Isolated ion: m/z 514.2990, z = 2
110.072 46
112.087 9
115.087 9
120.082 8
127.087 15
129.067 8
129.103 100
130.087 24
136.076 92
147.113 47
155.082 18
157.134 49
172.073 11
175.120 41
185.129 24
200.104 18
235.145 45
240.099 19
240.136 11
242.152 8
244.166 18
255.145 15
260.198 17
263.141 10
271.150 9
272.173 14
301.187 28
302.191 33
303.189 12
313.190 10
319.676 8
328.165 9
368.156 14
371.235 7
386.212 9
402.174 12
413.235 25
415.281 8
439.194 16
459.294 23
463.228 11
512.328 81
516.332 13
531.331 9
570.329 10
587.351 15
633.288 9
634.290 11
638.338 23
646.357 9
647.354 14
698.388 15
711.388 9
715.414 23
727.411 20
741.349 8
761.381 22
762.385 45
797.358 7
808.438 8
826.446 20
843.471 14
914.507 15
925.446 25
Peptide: LAQQQAQIK (near certain)
Modifications: none
Elemental formula: C44H78N14O14
Calculated monoisotopic mass: 1026.5822 Da
Share of listed intensity explained: 32%
Measured neutral mass: 1026.583 Da
Stretches of unproven order: A6-Q7
Annotated peaks:
mz,ion
129.103,y1-18
130.087,y1-17
147.113,y1
157.134,a2
185.129,b2
260.198,y2
313.190,b3
328.165,int AQQ
371.235,y3-17
459.294,y4
570.329,y5-17
587.351,y5
698.388,y6-17
715.414,y6
826.446,y7-17
843.471,y7
914.507,y8

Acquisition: Proteolysis: trypsin. Method used for fragmentation: HCD.